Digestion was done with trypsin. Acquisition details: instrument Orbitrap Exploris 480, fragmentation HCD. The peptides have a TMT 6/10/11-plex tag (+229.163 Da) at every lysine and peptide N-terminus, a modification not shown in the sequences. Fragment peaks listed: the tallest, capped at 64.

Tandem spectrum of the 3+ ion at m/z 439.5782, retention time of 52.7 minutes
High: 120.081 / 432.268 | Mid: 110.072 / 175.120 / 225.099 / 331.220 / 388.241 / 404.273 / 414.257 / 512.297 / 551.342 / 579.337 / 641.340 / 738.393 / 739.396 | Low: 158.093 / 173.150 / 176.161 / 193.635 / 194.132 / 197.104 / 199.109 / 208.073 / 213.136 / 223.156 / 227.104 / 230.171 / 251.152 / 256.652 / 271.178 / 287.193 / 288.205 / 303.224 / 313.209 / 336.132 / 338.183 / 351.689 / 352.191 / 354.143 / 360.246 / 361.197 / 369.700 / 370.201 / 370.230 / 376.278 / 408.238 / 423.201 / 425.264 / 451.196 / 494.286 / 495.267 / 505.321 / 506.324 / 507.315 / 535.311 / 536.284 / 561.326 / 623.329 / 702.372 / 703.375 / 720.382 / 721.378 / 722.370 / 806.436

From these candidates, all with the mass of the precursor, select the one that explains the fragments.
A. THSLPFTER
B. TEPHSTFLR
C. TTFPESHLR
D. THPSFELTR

C - TTFPESHLR.

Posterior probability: 99%
Assigned peaks: imm. H = 110.07, imm. F = 120.08, y1-NH3 = 158.09, y1 = 175.12, int(SH-CO) = 197.10, int(PE-CO) = 199.11, y3²⁺ = 213.14, int(HL-CO) = 223.16, int(SH) = 225.10, int(PE) = 227.10, cleaved tag = 230.17, int(HL) = 251.15, y4²⁺ = 256.65, y2-NH3 = 271.18, y2 = 288.21, a1 = 303.22, b1 = 331.22, int(ESH-H2O) = 336.13, int(SHL) = 338.18, int(ESH) = 354.14, y6²⁺ = 369.70, a2 = 404.27, y3-NH3 = 408.24, b2-H2O = 414.26, y3 = 425.26, b2 = 432.27, int(PESH) = 451.20, y4-H2O = 494.29, y4-NH3 = 495.27, y4 = 512.30, a3 = 551.34, b3-H2O = 561.33, b3 = 579.34, y5-H2O = 623.33, y5 = 641.34, y6-H2O = 720.38, y6 = 738.39